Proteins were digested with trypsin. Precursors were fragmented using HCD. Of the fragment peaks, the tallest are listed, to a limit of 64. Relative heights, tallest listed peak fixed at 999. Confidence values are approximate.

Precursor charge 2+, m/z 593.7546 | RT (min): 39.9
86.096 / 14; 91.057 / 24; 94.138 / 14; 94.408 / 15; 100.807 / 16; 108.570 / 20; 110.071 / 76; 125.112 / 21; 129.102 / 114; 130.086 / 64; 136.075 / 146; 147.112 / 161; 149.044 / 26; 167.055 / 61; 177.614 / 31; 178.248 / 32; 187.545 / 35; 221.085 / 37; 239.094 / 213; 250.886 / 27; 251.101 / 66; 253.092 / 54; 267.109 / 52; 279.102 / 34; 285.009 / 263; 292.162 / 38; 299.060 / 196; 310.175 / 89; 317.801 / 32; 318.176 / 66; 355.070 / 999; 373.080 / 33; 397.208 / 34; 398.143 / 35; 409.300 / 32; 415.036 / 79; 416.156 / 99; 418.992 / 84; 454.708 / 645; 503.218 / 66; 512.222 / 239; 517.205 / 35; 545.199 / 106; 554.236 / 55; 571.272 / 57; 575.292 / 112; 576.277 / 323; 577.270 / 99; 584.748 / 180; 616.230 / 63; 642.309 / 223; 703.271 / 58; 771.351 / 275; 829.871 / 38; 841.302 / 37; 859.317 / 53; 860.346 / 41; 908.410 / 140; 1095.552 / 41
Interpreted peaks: {"147.112": "y1", "310.175": "y2", "397.208": "y3", "571.272": "y5", "642.309": "y6", "771.351": "y7", "908.410": "y8", "454.708": "y8^2", "512.222": "y9^2", "416.156": "b3", "545.199": "b4", "616.230": "b5", "703.271": "b6", "129.102": "y1-H2O", "130.086": "y1-NH3", "292.162": "y2-H2O", "503.218": "y9-H2O^2", "398.143": "b3-H2O", "859.317": "b8-H2O", "251.101": "a2", "517.205": "a4", "584.748": "precursor-H2O^2", "253.092": "int. DH", "267.109": "int. HE", "110.071": "imm H", "136.075": "imm Y"}
Sequence: YDHEASSSYK 99%
Chemical formula: C51H71N13O20; Calculated mass: 1185.4938 Da; Share of listed intensity explained: 50%; Bonds covered: 9 of 9; Order taken from the database: none